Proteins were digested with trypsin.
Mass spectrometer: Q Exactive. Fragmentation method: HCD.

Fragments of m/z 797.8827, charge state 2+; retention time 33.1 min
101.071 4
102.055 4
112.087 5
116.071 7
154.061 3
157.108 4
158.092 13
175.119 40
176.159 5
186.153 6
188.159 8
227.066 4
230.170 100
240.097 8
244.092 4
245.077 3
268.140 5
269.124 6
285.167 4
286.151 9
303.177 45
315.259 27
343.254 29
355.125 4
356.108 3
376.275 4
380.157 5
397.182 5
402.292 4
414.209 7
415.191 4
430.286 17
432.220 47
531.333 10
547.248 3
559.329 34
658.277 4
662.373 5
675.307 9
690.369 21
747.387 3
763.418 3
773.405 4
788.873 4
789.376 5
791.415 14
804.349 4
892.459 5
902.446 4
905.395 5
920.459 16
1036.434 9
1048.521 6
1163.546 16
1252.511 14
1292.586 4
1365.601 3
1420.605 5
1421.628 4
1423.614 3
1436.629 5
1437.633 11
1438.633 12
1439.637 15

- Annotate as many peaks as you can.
  175.119 y_1 +R; 303.177 y_2 +Q; 432.220 y_3 +Q[+0.9840]; 547.248 y_4 +D; 675.307 y_5 +Q; 804.349 y_6 +E; 905.395 y_7 +T; 1036.434 y_8 +M; 1252.511 y_10 +SE; 343.254 b_1 +[+229.1629]-L; 430.286 b_2 +S; 559.329 b_3 +E; 690.369 b_4 +M; 791.415 b_5 +T; 920.459 b_6 +E; 1048.521 b_7 +Q; 1163.546 b_8 +D; 1292.586 b_9 +Q[+0.9840]; 157.108 y_1-H2O; 158.092 y_1-NH3; 285.167 y_2-H2O; 286.151 y_2-NH3; 414.209 y_3-H2O; 415.191 y_3-NH3; 658.277 y_5-NH3; 773.405 b_5-H2O; 902.446 b_6-H2O; 315.259 a_1; 402.292 a_2; 531.333 a_3; 662.373 a_4; 763.418 a_5; 892.459 a_6; 788.873 precursor-H2O^2+; 789.376 precursor-NH3^2+; 244.092 internal QD; 245.077 internal DQ[+0.9840]; 101.071 Imm-Q; 102.055 Imm-E; 112.087 Imm-R-NH3; 230.170 intact tag

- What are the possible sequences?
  {"[+229.1629]-LSEMTEQDQ[+0.9840]QR": "high"}

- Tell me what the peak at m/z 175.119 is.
  m/z 175.119 corresponds to y_1, i.e. the last residue (R), charge 1+.

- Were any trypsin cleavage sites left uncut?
  No, none.

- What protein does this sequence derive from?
  Creatine kinase S-type, mitochondrial (Ckmt2, Q6P8J7), residues 210 to 220.